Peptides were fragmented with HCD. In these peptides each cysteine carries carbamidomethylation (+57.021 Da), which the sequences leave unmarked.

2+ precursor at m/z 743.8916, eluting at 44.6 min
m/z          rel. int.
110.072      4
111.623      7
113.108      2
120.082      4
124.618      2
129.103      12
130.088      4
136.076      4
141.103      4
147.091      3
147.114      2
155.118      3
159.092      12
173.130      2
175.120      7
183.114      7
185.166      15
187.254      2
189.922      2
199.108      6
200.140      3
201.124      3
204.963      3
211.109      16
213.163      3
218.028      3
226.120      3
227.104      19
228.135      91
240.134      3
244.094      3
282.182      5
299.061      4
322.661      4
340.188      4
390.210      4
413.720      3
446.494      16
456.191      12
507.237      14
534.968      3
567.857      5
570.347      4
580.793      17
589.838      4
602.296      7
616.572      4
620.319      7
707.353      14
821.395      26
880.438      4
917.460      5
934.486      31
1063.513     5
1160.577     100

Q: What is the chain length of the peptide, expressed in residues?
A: 13 residues long.

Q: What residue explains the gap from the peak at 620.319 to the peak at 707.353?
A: With a residue mass of 87.032, serine (S) matches the gap of 87.034.

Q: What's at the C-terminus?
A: Arginine, written R.

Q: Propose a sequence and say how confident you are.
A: LNVPELNSINMSR
Assignment confidence: very high, 99%

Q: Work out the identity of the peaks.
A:
173.130 internal SI-CO
175.120 y1
183.114 internal SI-H2O
199.108 internal PE-CO
200.140 a2
201.124 internal SI
211.109 b2-NH3
227.104 internal PE
228.135 b2
340.188 internal PEL
507.237 y4
580.793 y10++
620.319 y5
707.353 y6
821.395 y7
917.460 y8-NH3
934.486 y8
1160.577 y10

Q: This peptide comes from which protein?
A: Ran-binding protein 9 (RANBP9, Q96S59), residues 537 to 549.

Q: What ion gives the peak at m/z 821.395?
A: The ion y7 gives the peak at m/z 821.395; it corresponds to the last 7 residues (NSINMSR), charge 1+.

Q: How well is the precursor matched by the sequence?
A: Calculated m/z 743.8878 implies an error of +5.2 ppm.